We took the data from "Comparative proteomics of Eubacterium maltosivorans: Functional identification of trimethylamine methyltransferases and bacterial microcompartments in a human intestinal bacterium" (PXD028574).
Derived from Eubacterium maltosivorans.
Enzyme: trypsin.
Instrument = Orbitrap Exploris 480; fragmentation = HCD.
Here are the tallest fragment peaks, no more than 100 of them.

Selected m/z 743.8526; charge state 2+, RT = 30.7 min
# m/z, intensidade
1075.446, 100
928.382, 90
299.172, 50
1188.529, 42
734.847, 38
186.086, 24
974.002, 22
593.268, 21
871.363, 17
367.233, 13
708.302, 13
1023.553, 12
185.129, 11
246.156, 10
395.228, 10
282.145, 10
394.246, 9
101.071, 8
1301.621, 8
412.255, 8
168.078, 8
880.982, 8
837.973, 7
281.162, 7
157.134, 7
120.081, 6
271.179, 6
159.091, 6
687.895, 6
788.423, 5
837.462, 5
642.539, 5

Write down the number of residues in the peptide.
13 residues long.

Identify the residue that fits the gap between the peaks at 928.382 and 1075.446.
It works out to 147.064, which fits phenylalanine (F) (residue mass 147.068).

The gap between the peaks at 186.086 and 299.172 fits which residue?
The two peaks differ by 113.086; this matches leucine or isoleucine (L/I), residue mass 113.084.

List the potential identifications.
QGLLFGYDSMEAR
Certainty: 99%

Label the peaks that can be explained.
101.071,a1
120.081,F immonium
168.078,b2-18
186.086,b2
246.156,y2
271.179,a3
281.162,b3-18
282.145,b3-17
299.172,b3
394.246,b4-18
395.228,b4-17
412.255,b4
593.268,y5
708.302,y6
734.847,precursor-18^2
871.363,y7
928.382,y8
1075.446,y9
1188.529,y10
1301.621,y11

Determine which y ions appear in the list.
y2, y5, y6, y7, y8, y9, y10 and y11.

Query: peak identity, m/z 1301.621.
m/z 1301.621 is identified as y11, representing the last 11 residues (LLFGYDSMEAR), charge 1+.

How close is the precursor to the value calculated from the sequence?
Computed m/z 743.8534, giving -1.1 ppm error.